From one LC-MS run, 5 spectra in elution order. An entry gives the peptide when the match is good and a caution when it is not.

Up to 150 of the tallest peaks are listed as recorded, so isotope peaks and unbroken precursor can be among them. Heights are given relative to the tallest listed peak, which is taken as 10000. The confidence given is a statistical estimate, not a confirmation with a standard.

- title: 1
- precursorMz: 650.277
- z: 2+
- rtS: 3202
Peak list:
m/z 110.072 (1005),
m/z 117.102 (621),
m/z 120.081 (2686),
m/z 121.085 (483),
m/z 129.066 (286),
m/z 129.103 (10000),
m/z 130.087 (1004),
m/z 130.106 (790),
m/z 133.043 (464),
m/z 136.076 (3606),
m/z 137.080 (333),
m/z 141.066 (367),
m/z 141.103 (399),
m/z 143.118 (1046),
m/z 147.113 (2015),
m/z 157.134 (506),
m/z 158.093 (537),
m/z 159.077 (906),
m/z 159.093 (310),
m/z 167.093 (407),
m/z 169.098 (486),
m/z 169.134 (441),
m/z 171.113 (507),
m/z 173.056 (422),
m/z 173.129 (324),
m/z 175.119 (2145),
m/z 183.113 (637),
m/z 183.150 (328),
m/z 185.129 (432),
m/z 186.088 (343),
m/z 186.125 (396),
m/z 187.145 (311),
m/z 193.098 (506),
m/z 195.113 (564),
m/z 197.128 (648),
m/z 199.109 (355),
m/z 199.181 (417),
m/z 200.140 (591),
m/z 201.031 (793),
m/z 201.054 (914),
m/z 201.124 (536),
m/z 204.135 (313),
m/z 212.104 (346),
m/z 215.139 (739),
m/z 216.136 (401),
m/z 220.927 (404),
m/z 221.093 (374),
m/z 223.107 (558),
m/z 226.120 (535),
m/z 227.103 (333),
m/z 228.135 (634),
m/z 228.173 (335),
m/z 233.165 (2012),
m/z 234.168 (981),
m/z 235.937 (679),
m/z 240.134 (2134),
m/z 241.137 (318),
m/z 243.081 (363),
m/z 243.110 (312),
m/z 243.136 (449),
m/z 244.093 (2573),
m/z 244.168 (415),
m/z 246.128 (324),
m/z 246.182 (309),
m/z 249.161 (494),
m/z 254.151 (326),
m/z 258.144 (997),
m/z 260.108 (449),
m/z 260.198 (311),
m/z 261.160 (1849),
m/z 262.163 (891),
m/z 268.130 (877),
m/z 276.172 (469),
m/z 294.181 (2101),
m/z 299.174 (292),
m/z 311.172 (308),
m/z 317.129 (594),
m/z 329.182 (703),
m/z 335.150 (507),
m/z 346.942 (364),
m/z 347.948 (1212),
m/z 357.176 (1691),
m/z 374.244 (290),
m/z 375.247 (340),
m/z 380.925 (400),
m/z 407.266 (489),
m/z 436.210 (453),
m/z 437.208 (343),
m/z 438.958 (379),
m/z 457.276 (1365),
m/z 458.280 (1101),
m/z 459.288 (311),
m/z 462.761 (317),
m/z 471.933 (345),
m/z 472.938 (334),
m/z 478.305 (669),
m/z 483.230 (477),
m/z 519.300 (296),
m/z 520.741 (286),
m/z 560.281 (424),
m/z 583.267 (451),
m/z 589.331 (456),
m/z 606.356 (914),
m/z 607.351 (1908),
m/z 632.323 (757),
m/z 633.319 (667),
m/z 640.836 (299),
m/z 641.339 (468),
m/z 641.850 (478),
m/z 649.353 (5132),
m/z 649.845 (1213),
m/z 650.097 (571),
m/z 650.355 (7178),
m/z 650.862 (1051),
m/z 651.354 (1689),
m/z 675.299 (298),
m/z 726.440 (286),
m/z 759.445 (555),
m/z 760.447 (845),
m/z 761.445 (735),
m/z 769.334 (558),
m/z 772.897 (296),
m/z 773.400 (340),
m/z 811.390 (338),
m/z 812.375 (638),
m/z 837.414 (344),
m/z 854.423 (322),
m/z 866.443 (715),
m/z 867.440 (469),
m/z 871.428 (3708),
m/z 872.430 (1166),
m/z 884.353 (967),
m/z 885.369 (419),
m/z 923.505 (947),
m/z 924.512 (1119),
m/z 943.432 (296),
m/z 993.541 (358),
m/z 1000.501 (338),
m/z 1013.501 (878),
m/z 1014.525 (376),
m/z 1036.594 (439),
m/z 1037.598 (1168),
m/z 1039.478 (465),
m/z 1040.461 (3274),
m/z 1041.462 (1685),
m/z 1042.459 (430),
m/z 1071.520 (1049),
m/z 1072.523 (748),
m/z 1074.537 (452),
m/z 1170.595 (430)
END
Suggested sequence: VC[Carbamidomethyl]GVDE[Carbamidomethyl]FTC[Carbamidomethyl]R (40%)
Observed mass: 1298.539 Da
Fragment ions:
175.119	y1
335.150	y2
583.267	y4
769.334	y5
884.353	y6
1040.461	y8
260.108	b2
317.129	b3
158.093	y1-NH3
120.081	Imm-F
133.043	Imm-C(cam)
121.085	Imm-F iso1
1041.462	y8 iso1
1042.459	y8 iso2

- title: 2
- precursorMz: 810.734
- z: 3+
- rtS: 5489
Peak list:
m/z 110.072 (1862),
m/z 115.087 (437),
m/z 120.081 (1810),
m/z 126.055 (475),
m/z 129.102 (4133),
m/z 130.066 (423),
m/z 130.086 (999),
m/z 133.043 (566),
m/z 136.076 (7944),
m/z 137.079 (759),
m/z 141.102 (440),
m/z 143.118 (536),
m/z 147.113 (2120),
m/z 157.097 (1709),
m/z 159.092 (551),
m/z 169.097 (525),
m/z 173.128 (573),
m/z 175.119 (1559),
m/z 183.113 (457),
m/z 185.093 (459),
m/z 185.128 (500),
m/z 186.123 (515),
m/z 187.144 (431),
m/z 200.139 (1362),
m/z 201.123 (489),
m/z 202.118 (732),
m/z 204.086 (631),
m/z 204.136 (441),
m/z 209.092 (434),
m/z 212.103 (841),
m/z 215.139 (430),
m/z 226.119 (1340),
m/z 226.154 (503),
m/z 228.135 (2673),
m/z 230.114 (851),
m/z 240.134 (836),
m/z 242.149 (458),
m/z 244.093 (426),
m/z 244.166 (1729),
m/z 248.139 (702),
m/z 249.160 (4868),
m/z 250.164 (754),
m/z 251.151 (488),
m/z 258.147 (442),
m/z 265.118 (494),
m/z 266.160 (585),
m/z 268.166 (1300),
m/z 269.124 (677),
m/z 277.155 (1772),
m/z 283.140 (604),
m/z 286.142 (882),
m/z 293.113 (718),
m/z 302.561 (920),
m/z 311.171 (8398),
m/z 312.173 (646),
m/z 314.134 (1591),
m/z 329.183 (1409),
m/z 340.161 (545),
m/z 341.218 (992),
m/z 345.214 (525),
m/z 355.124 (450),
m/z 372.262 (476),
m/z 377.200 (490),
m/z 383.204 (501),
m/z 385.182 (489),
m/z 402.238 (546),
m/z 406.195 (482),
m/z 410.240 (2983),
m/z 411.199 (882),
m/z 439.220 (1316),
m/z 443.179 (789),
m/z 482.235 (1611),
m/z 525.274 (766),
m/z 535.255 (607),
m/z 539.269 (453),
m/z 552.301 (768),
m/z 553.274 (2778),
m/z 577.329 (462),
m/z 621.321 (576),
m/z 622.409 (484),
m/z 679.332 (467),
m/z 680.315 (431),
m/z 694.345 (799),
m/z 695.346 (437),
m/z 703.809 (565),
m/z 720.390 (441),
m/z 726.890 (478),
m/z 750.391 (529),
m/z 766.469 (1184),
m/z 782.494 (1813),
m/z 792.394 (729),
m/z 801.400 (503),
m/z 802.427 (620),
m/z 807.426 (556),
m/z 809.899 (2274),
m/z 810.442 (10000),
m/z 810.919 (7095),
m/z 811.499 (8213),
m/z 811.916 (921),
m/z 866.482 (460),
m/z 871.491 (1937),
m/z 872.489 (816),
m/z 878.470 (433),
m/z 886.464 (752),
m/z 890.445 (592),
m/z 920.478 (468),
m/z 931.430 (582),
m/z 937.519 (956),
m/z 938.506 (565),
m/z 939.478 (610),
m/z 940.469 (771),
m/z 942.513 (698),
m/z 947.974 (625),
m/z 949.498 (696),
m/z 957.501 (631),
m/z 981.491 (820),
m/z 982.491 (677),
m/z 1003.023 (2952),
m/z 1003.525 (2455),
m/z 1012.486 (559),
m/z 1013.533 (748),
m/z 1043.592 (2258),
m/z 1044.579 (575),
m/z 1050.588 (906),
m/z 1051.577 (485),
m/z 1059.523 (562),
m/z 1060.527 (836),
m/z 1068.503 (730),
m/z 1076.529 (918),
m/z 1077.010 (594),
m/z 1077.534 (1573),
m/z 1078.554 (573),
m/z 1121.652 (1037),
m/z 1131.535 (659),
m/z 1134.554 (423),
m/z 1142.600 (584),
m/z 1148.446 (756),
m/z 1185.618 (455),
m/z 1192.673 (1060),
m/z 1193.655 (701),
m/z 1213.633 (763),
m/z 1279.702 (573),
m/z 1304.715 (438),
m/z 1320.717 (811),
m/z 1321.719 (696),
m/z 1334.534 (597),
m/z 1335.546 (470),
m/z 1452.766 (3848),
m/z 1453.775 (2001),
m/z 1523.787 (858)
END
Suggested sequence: LYEENC[Carbamidomethyl]DAIQAALAEDLHKPK at M+2 (70%); alternatively LYEEN[Deamidated]C[Carbamidomethyl]DAIQAALAEDLHKPK at M+1 (20%)
The extra dalton could be deamidation or an isotope peak.
Observed mass: 2429.180 Da (M+2 peak)
Fragment ions (best match):
147.113	y1
244.166	y2
372.262	y3
622.409	y5
866.482	y7
937.519	y8
1050.588	y9
1121.652	y10
1192.673	y11
1320.717	y12
890.445	y16++
1076.529	y19++
277.155	b2
406.195	b3
129.102	y1-H2O
130.086	y1-NH3
226.154	y2-H2O
720.390	y6-NH3
920.478	y8-NH3
249.160	a2
110.072	Imm-H
133.043	Imm-C(cam)
136.076	Imm-Y
137.079	Imm-Y iso1
250.164	a2 iso1
1321.719	y12 iso1

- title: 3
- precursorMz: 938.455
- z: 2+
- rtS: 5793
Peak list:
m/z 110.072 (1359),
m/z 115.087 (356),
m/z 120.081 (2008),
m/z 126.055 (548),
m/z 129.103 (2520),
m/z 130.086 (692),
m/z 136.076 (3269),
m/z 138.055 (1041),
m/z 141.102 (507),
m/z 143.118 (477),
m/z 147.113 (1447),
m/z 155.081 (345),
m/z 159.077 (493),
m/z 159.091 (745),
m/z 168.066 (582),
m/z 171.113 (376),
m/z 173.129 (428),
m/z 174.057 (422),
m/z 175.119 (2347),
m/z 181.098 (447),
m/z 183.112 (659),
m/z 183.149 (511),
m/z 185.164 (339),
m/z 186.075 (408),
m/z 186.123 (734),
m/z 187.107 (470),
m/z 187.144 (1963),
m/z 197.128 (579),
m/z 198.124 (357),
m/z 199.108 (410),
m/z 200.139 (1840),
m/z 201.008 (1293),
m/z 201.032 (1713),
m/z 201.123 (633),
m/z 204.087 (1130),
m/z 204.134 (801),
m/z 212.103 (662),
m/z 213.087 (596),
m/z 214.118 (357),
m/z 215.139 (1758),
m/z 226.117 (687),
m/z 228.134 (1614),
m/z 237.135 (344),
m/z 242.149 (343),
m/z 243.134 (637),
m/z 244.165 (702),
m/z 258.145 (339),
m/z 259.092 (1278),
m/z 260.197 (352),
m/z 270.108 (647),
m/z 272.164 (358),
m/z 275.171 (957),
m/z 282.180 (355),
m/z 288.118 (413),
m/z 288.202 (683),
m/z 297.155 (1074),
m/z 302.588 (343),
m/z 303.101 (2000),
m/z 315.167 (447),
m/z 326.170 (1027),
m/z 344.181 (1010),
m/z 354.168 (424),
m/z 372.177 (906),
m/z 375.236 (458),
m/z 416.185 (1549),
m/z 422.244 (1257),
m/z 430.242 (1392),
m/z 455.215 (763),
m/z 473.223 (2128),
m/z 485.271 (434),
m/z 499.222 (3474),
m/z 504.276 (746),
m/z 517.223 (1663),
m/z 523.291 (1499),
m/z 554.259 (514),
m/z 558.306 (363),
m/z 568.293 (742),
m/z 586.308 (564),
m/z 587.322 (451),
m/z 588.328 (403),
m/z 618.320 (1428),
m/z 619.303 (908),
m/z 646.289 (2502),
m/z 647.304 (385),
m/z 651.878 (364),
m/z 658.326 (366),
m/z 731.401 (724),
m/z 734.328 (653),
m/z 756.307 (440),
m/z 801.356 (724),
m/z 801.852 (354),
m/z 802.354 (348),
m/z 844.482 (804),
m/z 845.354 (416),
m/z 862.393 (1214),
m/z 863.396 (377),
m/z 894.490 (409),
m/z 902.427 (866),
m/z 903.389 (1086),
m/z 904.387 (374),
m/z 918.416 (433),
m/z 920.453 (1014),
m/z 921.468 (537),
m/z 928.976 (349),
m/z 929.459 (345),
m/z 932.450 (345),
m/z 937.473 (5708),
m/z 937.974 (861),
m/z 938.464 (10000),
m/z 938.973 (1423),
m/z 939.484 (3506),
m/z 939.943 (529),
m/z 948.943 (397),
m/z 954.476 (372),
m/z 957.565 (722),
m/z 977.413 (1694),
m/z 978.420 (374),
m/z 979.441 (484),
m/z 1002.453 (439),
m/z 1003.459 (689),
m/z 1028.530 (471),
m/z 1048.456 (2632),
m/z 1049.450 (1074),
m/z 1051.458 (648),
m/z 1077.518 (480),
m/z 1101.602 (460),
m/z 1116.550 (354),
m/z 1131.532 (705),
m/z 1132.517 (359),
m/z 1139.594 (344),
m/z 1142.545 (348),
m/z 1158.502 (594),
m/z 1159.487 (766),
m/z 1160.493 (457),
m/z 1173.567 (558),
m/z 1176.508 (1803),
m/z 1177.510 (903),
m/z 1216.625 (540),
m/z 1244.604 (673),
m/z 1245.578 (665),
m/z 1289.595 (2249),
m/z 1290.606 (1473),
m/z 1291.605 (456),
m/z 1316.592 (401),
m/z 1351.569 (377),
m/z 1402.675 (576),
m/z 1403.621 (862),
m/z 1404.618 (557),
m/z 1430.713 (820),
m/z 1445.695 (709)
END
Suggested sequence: TIEEILQADQDDESLR at M+1 (99%)
Modified residues: none; Bonds covered: 14 of 15; Observed mass: 1874.895 Da (M+1 peak)
Fragment ions:
175.119	y1
288.202	y2
375.236	y3
504.276	y4
619.303	y5
734.328	y6
862.393	y7
977.413	y8
1048.456	y9
1176.508	y10
1289.595	y11
1402.675	y12
215.139	b2
344.181	b3
473.223	b4
586.308	b5
845.354	y7-NH3
1158.502	y10-H2O
1159.487	y10-NH3
197.128	b2-H2O
326.170	b3-H2O
455.215	b4-H2O
568.293	b5-H2O
187.144	a2
354.168	int IEE-H2O
372.177	int IEE
863.396	y7 iso1
978.420	y8 iso1
1160.493	y10-NH3 iso1
1177.510	y10 iso1
1290.606	y11 iso1
1291.605	y11 iso2

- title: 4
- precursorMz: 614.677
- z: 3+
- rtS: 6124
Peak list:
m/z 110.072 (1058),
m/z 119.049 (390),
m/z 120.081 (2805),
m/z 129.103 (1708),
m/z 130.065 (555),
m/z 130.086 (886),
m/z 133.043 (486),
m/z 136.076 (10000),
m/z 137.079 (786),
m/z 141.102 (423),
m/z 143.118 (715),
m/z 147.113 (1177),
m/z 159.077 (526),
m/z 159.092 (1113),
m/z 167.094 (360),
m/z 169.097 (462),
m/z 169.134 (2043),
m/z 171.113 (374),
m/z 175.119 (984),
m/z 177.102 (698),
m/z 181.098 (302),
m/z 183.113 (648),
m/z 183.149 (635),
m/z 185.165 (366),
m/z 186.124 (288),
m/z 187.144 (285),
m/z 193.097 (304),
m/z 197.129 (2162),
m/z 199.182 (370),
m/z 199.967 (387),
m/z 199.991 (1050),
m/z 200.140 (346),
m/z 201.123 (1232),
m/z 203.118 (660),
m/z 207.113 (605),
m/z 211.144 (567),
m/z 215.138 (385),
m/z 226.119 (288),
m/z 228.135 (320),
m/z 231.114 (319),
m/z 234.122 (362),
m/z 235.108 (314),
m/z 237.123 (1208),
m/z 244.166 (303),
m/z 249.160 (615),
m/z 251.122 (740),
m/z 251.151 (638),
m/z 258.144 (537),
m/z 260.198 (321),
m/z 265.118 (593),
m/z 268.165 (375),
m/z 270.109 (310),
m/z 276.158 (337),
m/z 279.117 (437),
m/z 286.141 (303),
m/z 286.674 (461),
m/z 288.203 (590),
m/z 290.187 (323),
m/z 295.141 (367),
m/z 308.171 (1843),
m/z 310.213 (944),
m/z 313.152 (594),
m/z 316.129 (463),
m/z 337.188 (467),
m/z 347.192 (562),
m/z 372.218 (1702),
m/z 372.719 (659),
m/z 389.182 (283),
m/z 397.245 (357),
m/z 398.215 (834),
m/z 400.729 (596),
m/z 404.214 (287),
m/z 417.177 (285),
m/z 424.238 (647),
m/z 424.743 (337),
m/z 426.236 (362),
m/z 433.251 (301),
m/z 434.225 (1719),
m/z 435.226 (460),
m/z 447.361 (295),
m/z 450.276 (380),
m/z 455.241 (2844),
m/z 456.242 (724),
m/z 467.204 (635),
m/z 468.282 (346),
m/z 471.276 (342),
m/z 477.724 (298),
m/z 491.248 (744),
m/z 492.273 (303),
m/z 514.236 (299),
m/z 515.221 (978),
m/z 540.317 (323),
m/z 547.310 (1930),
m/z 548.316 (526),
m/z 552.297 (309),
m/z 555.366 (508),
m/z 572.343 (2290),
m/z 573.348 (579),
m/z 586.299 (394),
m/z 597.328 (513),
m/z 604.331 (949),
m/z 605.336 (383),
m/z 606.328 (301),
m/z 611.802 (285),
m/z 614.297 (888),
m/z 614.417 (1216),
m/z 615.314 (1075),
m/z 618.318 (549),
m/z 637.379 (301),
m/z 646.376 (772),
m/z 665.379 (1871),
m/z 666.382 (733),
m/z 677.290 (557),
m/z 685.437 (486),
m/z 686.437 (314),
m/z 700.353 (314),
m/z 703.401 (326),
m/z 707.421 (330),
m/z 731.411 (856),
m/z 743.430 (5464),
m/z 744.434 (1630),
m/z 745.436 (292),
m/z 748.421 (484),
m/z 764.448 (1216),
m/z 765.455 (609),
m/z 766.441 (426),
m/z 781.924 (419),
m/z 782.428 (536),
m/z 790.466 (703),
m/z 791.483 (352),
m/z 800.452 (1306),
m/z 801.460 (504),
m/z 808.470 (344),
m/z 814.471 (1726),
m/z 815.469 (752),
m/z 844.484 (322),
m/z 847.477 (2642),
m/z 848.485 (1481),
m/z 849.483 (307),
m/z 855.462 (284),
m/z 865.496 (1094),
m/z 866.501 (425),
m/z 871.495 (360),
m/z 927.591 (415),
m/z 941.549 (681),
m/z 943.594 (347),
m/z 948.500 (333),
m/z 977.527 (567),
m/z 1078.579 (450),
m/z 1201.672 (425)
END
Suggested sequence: [Carbamidomethyl]-IHFPLVTYAPVISAEK (75%); alternatively IH[Carbamidomethyl]FPLVTYAPVISAEK (10%)
Same sequence; the site is what is uncertain.
Observed mass: 1841.009 Da
Fragment ions (best match):
147.113	y1
276.158	y2
347.192	y3
434.225	y4
547.310	y5
646.376	y6
743.430	y7
372.218	y7++
814.471	y8
977.527	y9
1078.579	y10
171.113	b1
308.171	b2
455.241	b3
552.297	b4
665.379	b5
764.448	b6
865.496	b7
433.251	b7++
748.421	b13++
129.103	y1-H2O
130.086	y1-NH3
258.144	y2-H2O
847.477	b7-H2O
143.118	a1
637.379	a5
141.102	int AP-CO
159.077	int SA
169.097	int AP
169.134	int PV-CO
183.113	int VT-H2O
183.149	int PL-CO
197.129	int PV
201.123	int VT
207.113	int YA-CO
211.144	int PL
235.108	int YA
237.123	int TY-CO
265.118	int TY
268.165	int APV
310.213	int PLV
397.245	int PVIS
435.226	int VTYA
468.282	int PVISA
597.328	int PVISAE
110.072	Imm-H
120.081	Imm-F
136.076	Imm-Y
137.079	Imm-Y iso1
372.719	y7++ iso1
456.242	b3 iso1
548.316	y5 iso1
666.382	b5 iso1
744.434	y7 iso1
745.436	y7 iso2
765.455	b6 iso1
815.469	y8 iso1
848.485	b7-H2O iso1
849.483	b7-H2O iso2
866.501	b7 iso1

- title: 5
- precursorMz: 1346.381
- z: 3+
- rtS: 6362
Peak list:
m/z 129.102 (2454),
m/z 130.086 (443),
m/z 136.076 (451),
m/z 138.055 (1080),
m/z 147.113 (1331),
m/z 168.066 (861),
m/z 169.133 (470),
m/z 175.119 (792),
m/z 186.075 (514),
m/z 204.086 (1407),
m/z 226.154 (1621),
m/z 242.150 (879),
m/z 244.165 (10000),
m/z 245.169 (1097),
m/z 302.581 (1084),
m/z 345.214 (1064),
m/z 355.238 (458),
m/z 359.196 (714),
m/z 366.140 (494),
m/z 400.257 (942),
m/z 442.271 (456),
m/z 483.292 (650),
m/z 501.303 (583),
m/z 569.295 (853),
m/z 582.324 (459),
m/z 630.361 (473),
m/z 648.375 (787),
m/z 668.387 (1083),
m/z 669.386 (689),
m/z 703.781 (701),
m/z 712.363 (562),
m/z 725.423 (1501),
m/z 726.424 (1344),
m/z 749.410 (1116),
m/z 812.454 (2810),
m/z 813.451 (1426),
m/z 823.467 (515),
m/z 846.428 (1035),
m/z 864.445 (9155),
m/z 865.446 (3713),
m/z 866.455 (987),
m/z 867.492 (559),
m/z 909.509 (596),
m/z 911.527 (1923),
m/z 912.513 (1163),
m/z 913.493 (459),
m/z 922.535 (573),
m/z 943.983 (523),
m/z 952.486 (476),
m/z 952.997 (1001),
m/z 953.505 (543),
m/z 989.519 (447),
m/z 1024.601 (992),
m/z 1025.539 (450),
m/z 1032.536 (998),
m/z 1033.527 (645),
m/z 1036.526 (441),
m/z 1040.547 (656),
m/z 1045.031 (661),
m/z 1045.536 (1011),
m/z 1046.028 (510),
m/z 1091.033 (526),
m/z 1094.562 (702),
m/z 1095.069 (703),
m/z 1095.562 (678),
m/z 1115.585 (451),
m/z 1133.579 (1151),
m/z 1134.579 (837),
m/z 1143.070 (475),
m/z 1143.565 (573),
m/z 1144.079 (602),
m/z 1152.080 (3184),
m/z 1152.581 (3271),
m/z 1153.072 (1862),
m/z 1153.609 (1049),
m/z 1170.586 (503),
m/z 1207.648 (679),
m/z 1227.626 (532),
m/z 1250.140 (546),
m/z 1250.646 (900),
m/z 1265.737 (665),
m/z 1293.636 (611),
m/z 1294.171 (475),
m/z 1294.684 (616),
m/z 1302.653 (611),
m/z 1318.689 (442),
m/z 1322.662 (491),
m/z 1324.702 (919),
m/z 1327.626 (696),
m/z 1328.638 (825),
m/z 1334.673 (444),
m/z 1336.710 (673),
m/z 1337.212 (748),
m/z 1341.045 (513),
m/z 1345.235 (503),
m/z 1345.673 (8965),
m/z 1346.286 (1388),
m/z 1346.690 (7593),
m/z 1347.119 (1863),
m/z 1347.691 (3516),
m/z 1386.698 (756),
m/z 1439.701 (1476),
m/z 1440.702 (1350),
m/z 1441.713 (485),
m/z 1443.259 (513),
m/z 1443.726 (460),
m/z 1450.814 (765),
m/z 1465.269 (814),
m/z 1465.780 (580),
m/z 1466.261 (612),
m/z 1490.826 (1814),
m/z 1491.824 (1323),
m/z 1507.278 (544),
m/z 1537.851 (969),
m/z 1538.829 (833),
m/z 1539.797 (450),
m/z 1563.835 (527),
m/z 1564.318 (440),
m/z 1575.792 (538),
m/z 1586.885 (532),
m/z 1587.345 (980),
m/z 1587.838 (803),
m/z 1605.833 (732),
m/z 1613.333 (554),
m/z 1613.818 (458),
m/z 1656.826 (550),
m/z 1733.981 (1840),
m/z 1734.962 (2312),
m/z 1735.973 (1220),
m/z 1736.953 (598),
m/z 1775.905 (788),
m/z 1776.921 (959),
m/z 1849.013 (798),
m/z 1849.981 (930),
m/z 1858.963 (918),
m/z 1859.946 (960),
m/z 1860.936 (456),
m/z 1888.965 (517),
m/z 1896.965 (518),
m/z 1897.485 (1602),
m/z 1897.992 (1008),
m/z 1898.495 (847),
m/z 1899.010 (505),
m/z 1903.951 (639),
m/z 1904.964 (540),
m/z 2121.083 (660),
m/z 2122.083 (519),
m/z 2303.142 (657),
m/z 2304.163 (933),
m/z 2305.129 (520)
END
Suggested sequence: KGTITFTDPATGKQETVQGQVDPVSGQIQIVSGPVLDPK at M+1 (85%)
Modified residues: none; Bonds covered: 25 of 38; Observed mass: 4036.121 Da (M+1 peak)
Fragment ions:
147.113	y1
244.165	y2
359.196	y3
668.387	y6
725.423	y7
812.454	y8
911.527	y9
1024.601	y10
1265.737	y12
1450.814	y14
1537.851	y15
1733.981	y17
867.492	y17++
1849.013	y18
400.257	b4
501.303	b5
648.375	b6
749.410	b7
864.445	b8
1032.536	b10
1133.579	b11
1318.689	b13
1575.792	b15
1775.905	b17
1903.951	b18
952.486	b18++
1045.031	b20++
1094.562	b21++
2303.142	b22
1152.080	b22++
1250.140	b24++
1293.636	b25++
1896.965	b37++
129.102	y1-H2O
130.086	y1-NH3
226.154	y2-H2O
1443.259	y28-H2O++
483.292	b5-H2O
242.150	b5-H2O++
630.361	b6-H2O
846.428	b8-H2O
1115.585	b11-H2O
1036.526	b20-NH3++
1143.070	b22-H2O++
582.324	int PVSGQI
245.169	y2 iso1
669.386	y6 iso1
726.424	y7 iso1
813.451	y8 iso1
865.446	b8 iso1
866.455	b8 iso2
1045.536	b20++ iso1
1095.069	b21++ iso1
1095.562	b21++ iso2
1134.579	b11 iso1
1143.565	b22-H2O++ iso1
1152.581	b22++ iso1
1250.646	b24++ iso1
1776.921	b17 iso1
1904.964	b18 iso1
2304.163	b22 iso1

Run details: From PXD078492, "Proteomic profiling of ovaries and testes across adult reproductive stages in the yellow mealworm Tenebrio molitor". Origin (species): Tenebrio molitor. Gonad proteins digested to peptides; EASY-nLC 1200 with C18 trap and 15 cm analytical column, 120-min gradient, Q Exactive HF, data-dependent acquisition. The sample: material: ovary; time: 1 days post-eclosion. Proteins were digested with trypsin. Tandem mass spectra were obtained on Q Exactive HF by means of HCD fragmentation.